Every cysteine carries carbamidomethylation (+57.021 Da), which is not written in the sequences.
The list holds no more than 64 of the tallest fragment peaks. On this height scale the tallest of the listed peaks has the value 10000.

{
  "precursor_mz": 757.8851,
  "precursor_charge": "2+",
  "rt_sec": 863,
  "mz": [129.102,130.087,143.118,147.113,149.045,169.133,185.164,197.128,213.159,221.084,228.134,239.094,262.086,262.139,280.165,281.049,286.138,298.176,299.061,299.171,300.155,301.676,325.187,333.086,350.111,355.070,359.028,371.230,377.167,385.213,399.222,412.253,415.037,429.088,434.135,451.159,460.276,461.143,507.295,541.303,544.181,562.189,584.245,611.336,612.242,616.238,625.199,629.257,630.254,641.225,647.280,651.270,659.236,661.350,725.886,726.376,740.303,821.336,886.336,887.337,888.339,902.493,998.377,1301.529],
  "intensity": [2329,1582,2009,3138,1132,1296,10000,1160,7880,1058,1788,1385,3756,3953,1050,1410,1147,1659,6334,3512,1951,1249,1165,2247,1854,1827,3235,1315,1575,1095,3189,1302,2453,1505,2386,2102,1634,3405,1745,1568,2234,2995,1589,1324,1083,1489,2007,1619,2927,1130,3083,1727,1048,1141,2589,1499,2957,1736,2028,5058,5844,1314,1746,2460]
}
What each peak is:
* 147.113 = y1+
* 661.350 = y6+
* 902.493 = y8+
* 129.102 = y1-H2O+
* 130.087 = y1-NH3+
* 371.230 = y3-NH3+
* 725.886 = p-CH4SO++
Best hit: LSM(+15.99)QHLQSADQIK
Certainty: tentative
Observed mass: 1513.756 Da

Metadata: Cleavage enzyme: trypsin. Mass spectrometer: Q Exactive HF. Fragmentation method: HCD.